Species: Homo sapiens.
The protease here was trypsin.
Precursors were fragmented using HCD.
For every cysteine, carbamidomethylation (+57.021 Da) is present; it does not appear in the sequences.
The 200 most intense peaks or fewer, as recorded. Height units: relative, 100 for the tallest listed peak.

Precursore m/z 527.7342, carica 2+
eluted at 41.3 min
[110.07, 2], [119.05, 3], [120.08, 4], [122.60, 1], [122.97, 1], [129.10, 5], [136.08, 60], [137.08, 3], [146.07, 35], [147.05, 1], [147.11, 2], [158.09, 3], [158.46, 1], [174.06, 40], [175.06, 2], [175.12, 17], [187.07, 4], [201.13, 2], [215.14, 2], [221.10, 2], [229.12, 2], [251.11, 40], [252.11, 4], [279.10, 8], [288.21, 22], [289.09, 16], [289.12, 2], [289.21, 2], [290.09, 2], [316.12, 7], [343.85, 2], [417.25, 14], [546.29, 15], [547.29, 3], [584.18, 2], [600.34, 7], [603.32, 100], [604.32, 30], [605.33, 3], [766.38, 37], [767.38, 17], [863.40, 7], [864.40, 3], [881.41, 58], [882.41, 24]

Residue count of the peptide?
Residue count: 8.

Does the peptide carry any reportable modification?
Yes. What should be reported: acetylation on the N-terminus.

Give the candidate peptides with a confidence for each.
(ac)-MDYGEELR (99%)

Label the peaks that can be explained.
136.08 Imm-Y, 137.08 Imm-Y isotope, 146.07 a_1+, 158.09 y_1-NH3+, 174.06 b_1+, 175.06 b_1+ isotope, 175.12 y_1+, 187.07 internal GE, 221.10 internal YG, 251.11 internal DY-CO, 252.11 internal DY-CO isotope, 279.10 internal DY, 288.21 y_2+, 289.09 b_2+, 289.21 y_2+ isotope, 290.09 b_2+ isotope, 316.12 internal GEE, 417.25 y_3+, 546.29 y_4+, 547.29 y_4+ isotope, 603.32 y_5+, 604.32 y_5+ isotope, 605.33 y_5+ 2nd isotope, 766.38 y_6+, 767.38 y_6+ isotope, 863.40 y_7-H2O+, 864.40 y_7-H2O+ isotope, 881.41 y_7+, 882.41 y_7+ isotope

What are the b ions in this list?
b1 and b2.

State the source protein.
Synaptotagmin-11 (SYT11, Q9BT88), residues 126 to 133.

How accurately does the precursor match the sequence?
The expected m/z is 527.7291, making the error +9.6 ppm.

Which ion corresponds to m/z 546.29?
The peak at m/z 546.29 comes from y_4+, that is, the last 4 residues (EELR), charge 1+.